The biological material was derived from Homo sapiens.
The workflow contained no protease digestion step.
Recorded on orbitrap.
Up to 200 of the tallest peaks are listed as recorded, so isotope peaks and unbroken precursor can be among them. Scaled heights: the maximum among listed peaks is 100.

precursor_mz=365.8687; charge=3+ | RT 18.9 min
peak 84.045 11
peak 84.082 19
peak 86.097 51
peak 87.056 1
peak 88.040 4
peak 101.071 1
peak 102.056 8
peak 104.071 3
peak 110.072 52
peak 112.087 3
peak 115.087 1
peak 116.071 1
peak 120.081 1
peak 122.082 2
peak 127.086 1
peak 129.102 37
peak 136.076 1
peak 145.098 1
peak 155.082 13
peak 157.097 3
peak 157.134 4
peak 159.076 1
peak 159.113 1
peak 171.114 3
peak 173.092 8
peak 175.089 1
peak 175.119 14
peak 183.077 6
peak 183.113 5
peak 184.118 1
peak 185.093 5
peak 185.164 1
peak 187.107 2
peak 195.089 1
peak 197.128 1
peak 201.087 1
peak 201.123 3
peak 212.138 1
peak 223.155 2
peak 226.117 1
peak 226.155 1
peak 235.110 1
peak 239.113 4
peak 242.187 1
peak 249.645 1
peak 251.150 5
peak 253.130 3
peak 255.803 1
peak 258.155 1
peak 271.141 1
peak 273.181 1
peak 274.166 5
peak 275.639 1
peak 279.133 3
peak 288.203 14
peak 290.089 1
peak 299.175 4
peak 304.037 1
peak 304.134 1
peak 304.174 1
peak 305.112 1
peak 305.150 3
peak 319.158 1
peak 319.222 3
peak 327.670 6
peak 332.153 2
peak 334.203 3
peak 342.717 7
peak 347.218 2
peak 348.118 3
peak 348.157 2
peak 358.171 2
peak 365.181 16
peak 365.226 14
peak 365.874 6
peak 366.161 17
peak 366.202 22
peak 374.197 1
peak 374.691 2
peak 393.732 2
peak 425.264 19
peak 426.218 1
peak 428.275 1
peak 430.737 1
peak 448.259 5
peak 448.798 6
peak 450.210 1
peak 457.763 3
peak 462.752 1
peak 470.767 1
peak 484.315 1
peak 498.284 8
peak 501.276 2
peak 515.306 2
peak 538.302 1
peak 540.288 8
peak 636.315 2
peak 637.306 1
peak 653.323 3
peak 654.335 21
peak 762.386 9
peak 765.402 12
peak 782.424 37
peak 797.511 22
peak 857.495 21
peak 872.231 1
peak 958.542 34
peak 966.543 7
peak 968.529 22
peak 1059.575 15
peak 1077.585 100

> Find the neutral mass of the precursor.
1094.584 Da, from (m/z − 1.00728) × 3.

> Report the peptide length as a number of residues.
The peptide is 9 residues long.

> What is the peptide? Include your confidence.
EAIKNDHLR (99%)

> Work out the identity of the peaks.
84.045	imm(E-H2O)
84.082	imm(K-NH3)
86.097	imm(L/I)
87.056	imm(N)
88.040	imm(D)
102.056	a1
110.072	imm(H)
112.087	imm(R-NH3)
173.092	a2
175.119	y1
183.077	b2-H2O
201.087	b2
288.203	y2
299.175	y7 3+
319.158	y5-NH3 2+
327.670	y5 2+
358.171	internal KND
425.264	y3
448.259	y7 2+
538.302	b5-H2O
540.288	y4
636.315	y5-H2O
637.306	y5-NH3
653.323	b6-H2O
654.335	y5
765.402	y6-NH3
782.424	y6
966.543	y8